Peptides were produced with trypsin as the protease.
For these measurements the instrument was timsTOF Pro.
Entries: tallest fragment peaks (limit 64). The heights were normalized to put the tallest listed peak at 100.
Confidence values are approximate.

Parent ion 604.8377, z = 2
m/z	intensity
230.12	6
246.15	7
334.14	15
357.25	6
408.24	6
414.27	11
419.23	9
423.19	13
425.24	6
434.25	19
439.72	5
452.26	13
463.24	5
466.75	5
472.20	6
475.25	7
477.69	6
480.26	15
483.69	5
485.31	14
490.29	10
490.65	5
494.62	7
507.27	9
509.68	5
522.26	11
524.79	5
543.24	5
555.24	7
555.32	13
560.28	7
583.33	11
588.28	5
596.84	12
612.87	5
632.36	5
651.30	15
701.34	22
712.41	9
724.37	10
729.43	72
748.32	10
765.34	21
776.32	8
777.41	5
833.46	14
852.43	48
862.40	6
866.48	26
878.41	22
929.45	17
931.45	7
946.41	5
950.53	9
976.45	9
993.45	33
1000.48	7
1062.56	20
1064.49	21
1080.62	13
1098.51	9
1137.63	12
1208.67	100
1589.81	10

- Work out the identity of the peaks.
  1208.67 is prec, 729.43 is y7, 852.43 is b9, 866.48 is y8, 1062.56 is b11, 480.26 is b5, 485.31 is y5, 452.26 is a5, 1080.62 is y10, 1137.63 is y11, 414.27 is y4, 724.37 is b7, 490.29 is y9²⁺, 712.41 is y7-NH3, 475.25 is b10²⁺, 425.24 is y8-NH3²⁺, 357.25 is y3, 777.41 is b8-H2O

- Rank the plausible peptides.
  1. AGTLHPFAGPIK, confident

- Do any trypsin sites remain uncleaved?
  Zero.